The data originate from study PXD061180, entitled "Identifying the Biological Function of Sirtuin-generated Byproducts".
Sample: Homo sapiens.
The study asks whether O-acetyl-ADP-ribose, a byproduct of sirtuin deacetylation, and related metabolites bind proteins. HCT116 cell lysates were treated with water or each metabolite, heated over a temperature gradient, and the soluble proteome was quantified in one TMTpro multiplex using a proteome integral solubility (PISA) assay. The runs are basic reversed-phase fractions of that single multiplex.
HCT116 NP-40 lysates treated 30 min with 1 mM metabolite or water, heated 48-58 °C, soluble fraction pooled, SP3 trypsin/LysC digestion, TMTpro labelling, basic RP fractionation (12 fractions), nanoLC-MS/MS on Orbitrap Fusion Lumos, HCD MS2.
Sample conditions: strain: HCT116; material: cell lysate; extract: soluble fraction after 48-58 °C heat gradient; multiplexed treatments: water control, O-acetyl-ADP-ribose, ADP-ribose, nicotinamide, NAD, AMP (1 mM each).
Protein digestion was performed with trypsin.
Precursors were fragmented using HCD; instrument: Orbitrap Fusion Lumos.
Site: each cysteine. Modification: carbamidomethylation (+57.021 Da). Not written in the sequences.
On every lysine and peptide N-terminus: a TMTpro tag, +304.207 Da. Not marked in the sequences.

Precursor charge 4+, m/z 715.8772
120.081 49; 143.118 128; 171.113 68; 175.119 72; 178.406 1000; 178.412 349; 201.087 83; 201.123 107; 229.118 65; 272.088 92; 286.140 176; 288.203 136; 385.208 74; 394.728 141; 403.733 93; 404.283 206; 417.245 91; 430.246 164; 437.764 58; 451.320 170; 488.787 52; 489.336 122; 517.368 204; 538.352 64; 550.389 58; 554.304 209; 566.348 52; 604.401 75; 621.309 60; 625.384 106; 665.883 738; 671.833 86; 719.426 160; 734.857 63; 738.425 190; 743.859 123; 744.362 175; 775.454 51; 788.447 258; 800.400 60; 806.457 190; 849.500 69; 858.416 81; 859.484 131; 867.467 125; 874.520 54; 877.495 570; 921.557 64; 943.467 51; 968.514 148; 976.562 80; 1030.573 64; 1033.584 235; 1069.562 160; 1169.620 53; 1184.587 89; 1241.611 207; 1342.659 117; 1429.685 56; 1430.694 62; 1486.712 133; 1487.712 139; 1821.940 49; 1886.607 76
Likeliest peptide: VLSDSAVGIDLGSTGDTTEALHELR, probability 99%
PTMs: only the fixed ones
Chemical formula: C115[13C]7H203N31[15N]2O45
Precursor error: +0.4 ppm
Explained intensity: 58%
Cleavages seen: 22 of 24
Protein's organism: Homo sapiens
Order not shown by the fragments: I9-D10, A20-L21
Fragment annotation:
175.119 → y_1 +R
288.203 → y_2 +L
417.245 → y_3 +E
554.304 → y_4 +H
738.425 → y_6 +AL
867.467 → y_7 +E
968.514 → y_8 +T
1069.562 → y_9 +T
1184.587 → y_10 +D
1241.611 → y_11 +G
621.309 → y_11²⁺
1342.659 → y_12 +T
671.833 → y_12²⁺
1429.685 → y_13 +S
1486.712 → y_14 +G
743.859 → y_14²⁺
800.400 → y_15²⁺ +L
404.283 → b_1 +V
517.368 → b_2 +L
604.401 → b_3 +S
719.426 → b_4 +D
806.457 → b_5 +S
877.495 → b_6 +A
976.562 → b_7 +V
1033.584 → b_8 +G
734.857 → y_14-H2O²⁺
788.447 → b_5-H2O
859.484 → b_6-H2O
849.500 → a_6
143.118 → internal-AV-CO
171.113 → internal-AV
201.087 → internal-EA
201.123 → internal-LS
229.118 → internal-ID
286.140 → internal-GID
385.208 → internal-VGID
744.362 → y_14²⁺+i
1430.694 → y_13+i
1487.712 → y_14+i